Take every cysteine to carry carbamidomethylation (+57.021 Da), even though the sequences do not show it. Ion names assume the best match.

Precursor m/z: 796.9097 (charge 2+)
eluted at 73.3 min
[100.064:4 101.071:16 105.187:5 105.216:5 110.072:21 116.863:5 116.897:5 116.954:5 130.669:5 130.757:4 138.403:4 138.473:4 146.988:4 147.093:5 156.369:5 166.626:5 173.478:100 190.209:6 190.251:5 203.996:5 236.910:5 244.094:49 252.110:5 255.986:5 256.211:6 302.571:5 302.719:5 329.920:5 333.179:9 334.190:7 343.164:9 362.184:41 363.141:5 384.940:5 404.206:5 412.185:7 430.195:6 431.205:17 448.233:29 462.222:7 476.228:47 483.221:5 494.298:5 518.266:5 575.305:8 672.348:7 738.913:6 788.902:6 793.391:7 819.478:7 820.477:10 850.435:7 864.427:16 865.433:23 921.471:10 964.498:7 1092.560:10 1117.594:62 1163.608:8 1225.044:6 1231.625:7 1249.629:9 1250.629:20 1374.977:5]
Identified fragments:
imm. Q: 101.071
imm. H: 110.072
y3: 333.179
a3: 334.190
b3: 362.184
a4: 448.233
y4: 462.222
b4: 476.228
internal-FQIE: 518.266
y5: 575.305
b6: 672.348
y7: 850.435
y8: 921.471
y10: 1117.594
Matches:
- [Gln->pyro-Glu]-QLHNPVAFQIEGEK | almost certain
Formula: C72H109N19O22
Error: +3.4 ppm
Bonds covered: 7 of 13
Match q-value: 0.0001
From protein: Formate dehydrogenase, alpha subunit, selenocysteine-containing (fdnG-1, Q72EJ1)
Location: 855-868
Taxon: Nitratidesulfovibrio vulgaris

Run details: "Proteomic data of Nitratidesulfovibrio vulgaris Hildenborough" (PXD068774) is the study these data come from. The sample was obtained from Nitratidesulfovibrio vulgaris str. Hildenborough. Recorded for this sample: strain: Hildenborough DSM 644; material: whole cell pellet; treatment: no sulfamethoxazole; dose: 0 µM; medium: hydrogen, acetate, sulfate; time: day 31, late stationary phase; extract: tryptic digest of crude extract. Enzymatic digestion was performed using trypsin. Fragmentation by HCD; spectra measured on Orbitrap Fusion.